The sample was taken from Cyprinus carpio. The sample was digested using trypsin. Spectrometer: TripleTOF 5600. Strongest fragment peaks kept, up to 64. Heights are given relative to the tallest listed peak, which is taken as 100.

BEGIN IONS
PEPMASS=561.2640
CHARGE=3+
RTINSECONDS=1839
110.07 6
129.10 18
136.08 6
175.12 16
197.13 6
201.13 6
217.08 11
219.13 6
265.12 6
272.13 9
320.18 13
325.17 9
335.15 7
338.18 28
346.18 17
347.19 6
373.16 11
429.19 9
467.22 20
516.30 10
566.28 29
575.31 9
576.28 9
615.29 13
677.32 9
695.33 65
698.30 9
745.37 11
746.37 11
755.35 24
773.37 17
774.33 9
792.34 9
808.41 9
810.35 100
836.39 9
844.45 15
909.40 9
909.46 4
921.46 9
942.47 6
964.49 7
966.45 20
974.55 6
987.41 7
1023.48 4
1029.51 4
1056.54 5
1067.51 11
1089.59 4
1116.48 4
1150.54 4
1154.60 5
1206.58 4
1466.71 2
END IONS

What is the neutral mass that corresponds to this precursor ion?
The expression (m/z − 1.00728) × 3 evaluates to 1680.770 Da.

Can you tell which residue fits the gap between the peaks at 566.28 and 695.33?
It works out to 129.05, which fits glutamate (E) (residue mass 129.04).

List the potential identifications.
GHAYSVTGVDEVEYR, probability 99%

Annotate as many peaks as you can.
110.07  H immonium
136.08  Y immonium
175.12  y(1)
338.18  y(2)
429.19  b(4)
467.22  y(3)
566.28  y(4)
615.29  b(6)
677.32  y(5)-H2O
695.33  y(5)
755.35  b(8)-H2O
773.37  b(8)
792.34  y(6)-H2O
810.35  y(6)
966.45  y(8)
1067.51  y(9)
1116.48  b(11)

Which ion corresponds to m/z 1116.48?
It is b(11) at m/z 1116.48: the first 11 residues (GHAYSVTGVDE), charge 1+.

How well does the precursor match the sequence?
The calculated m/z comes out at 561.2654, for an error of -2.5 ppm.

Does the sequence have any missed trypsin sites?
There are none.

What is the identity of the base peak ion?
m/z 810.35 = y(6); the last 6 residues (DEVEYR), charge 1+.